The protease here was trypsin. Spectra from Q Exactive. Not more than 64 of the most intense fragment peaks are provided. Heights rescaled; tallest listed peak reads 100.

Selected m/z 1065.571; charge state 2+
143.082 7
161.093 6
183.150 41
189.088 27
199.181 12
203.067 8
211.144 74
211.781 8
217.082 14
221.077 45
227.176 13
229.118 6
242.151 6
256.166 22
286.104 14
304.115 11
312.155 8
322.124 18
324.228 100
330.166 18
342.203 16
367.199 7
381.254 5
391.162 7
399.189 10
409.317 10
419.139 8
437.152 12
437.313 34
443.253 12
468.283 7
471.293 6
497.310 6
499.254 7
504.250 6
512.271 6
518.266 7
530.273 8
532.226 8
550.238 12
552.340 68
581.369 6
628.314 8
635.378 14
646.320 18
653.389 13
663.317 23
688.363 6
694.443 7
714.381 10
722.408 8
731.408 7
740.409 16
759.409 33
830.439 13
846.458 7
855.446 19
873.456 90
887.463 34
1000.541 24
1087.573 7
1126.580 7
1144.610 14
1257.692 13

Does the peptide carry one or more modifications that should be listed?
No, none to report.

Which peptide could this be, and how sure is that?
AALFDQLAGISGIPILLDTSD [99%]

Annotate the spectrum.
143.082	b2
161.093	internal TS-CO
183.150	internal IP-CO
189.088	internal TS
199.181	internal IL-CO
203.067	y2-H2O
211.144	internal IP
217.082	internal DT
221.077	y2
227.176	internal IL
229.118	internal LD
242.151	internal QL
256.166	b3
304.115	y3-H2O
312.155	internal LDT-H2O
322.124	y3
324.228	internal IPI
330.166	internal LDT
342.203	internal LLD
391.162	internal FDQ
419.139	y4-H2O
437.152	y4
437.313	internal IPIL
443.253	internal LLDT
518.266	b5
532.226	y5-H2O
550.238	y5
552.340	internal PILLD
628.314	b6-H2O
646.320	b6
653.389	internal PILLDT
663.317	y6
731.408	a7
759.409	b7
830.439	b8
855.446	y8-H2O
873.456	y8
887.463	b9
1000.541	b10
1087.573	b11
1126.580	b12-H2O
1144.610	b12
1257.692	b13

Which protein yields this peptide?
NAD-dependent malic enzyme 1 (mleA, P54572), residues 168 to 188.

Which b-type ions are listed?
b2, b3, b5, b6, b7, b8, b9, b10, b11, b12 and b13.

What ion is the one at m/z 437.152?
m/z 437.152 is due to y4, that is, the last 4 residues (DTSD), charge 1+.

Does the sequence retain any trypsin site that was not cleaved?
Zero.